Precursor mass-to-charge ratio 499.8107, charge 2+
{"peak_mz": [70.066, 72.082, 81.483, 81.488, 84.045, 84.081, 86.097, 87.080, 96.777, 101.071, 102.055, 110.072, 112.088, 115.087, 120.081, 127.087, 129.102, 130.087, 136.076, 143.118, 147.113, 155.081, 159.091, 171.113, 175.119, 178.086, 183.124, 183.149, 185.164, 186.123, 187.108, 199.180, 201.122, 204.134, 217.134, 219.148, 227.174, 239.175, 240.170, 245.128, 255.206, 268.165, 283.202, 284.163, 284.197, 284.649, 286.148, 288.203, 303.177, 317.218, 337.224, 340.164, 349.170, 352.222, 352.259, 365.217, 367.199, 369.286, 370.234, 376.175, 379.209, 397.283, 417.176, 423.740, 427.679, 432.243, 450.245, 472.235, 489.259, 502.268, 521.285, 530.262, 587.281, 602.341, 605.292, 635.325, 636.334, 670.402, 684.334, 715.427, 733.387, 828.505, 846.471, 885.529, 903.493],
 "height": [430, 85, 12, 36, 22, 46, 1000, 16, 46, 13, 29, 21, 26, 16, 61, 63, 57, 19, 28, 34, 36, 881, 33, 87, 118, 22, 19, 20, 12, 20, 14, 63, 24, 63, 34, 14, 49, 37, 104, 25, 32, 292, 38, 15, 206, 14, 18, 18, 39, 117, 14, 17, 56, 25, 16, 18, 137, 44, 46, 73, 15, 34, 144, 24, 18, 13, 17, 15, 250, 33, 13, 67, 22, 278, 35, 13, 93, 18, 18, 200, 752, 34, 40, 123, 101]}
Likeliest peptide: LGLLLWQR, high
Elemental formula: C48H79N13O10
Explained intensity: 35%
Bonds covered: 7 of 7
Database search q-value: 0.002
Precursor neutral mass: 997.607 Da
Residues whose order the peaks leave open: none
Interpreted peaks: 175.119: y_1 | 303.177: y_2 | 489.259: y_3 | 602.341: y_4 | 715.427: y_5 | 828.505: y_6 | 885.529: y_7 | 171.113: b_2 | 284.197: b_3 | 397.283: b_4 | 286.148: y_2-17 | 472.235: y_3-17 | 143.118: a_2 | 369.286: a_4 | 84.045: Q-17 immonium | 86.097: L/I immonium | 101.071: Q immonium | 112.088: R-17 immonium | 159.091: W immonium

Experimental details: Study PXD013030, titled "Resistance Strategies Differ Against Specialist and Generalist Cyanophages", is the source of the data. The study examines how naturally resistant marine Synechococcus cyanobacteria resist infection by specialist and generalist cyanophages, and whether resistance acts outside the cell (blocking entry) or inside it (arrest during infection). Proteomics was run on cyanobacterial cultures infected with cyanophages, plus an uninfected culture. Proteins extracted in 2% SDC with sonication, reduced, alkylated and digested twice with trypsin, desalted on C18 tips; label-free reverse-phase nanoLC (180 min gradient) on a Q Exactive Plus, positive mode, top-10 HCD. Experimental condition: organism: Synechococcus; treatment: cyanophage infection. Cleavage enzyme: trypsin. Fragmentation type: HCD.